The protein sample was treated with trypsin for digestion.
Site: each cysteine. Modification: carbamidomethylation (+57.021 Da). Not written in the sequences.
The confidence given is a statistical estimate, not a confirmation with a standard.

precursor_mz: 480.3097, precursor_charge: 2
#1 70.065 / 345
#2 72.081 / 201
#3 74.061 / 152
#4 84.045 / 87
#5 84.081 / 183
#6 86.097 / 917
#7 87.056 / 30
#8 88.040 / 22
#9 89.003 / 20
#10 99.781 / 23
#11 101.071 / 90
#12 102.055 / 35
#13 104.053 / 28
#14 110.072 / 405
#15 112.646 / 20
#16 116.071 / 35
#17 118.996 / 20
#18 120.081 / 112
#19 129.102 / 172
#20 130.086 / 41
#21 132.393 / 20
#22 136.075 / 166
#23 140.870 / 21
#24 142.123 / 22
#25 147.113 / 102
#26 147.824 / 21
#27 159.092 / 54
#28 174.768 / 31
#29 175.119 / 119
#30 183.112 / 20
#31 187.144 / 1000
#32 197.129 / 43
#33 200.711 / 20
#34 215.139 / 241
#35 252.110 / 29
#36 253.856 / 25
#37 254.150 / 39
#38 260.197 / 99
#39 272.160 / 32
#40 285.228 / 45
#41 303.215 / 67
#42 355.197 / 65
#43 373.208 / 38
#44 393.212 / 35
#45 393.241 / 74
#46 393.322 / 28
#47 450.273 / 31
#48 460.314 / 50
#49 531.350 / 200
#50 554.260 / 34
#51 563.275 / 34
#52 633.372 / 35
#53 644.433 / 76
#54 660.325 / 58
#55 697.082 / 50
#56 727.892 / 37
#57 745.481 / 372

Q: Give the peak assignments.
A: 147.113 (y1 +K); 260.197 (y2 +L); 460.314 (y4 +SI); 531.350 (y5 +A); 644.433 (y6 +I); 745.481 (y7 +T); 215.139 (b2 +TL); 129.102 (y1-H2O); 130.086 (y1-NH3); 197.129 (b2-H2O); 74.061 (a1); 187.144 (a2); 254.150 (int. IAS-H2O); 272.160 (int. IAS); 373.208 (int. TIAS); 84.081 (Imm-K-NH3); 86.097 (Imm-L/I)

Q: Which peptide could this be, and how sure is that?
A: TLTIASILK
Confidence: 0.99

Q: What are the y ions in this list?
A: y1, y2, y4, y5, y6 and y7.

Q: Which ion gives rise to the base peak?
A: m/z 187.144 is identified as a2, representing the first 2 residues (TL), charge 1+, minus CO.

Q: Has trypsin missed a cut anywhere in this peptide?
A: Missed cleavages: none.

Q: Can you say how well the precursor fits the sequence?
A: That is an error of -1.5 ppm, since the calculated m/z is 480.3104.